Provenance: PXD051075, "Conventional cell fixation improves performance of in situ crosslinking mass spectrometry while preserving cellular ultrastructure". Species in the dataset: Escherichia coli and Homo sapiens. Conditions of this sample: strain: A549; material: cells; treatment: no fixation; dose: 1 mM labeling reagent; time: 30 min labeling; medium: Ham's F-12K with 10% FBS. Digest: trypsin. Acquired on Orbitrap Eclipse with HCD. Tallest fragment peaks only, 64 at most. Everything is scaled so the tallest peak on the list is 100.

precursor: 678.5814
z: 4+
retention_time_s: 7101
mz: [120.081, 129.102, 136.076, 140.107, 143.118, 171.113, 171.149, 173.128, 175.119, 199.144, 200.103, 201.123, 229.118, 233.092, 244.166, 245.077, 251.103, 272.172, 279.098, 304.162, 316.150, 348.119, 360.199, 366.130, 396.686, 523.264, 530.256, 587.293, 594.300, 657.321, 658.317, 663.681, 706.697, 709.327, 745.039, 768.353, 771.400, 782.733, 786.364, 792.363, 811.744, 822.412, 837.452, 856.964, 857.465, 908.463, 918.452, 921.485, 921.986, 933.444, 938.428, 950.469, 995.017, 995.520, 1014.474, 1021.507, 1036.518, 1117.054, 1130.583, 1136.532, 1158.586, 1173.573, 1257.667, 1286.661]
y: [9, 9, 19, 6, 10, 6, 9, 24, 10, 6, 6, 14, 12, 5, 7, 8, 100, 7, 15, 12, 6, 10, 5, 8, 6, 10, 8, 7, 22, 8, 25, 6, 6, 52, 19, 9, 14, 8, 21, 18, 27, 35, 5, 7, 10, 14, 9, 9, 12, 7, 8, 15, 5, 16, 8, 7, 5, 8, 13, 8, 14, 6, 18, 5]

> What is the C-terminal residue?
It is arginine (R).

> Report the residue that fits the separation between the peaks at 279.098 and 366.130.
Difference 87.032, in line with serine (S) (residue mass 87.032).

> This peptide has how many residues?
Its length is 23 residues.

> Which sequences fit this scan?
DYSLDEFEANKILHQHLGAPEER
Probability correct: 0.99

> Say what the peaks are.
120.08 = immonium F, 136.08 = immonium Y, 143.12 = internal-LG-CO, 171.11 = internal-LG, 173.13 = internal-SL-CO, 175.12 = y1, 201.12 = internal-SL, 229.12 = internal-LD, 245.08 = internal-DE, 251.10 = a2, 279.10 = b2, 304.16 = y2, 316.15 = internal-SLD, 348.12 = b3-H2O, 366.13 = b3, 530.26 = y4, 587.29 = y10++, 658.32 = y6, 663.68 = y17+++, 706.70 = y18+++, 745.04 = y19+++, 771.40 = y7, 782.73 = y20+++, 811.74 = y21+++, 856.96 = y15++, 857.47 = y15++ isotope, 908.46 = y8, 921.49 = y16++, 921.99 = y16++ isotope, 995.02 = y17++, 1036.52 = y9, 1117.05 = y19++, 1173.57 = y10, 1286.66 = y11

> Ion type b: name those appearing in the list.
b2 and b3.

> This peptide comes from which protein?
Myoferlin (MYOF, Q9NZM1, Homo sapiens), residues 1704 to 1726.

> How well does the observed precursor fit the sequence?
The mass error is -0.8 ppm, as the calculated m/z is 678.5820.

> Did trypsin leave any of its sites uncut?
The sequence shows 1: after K11.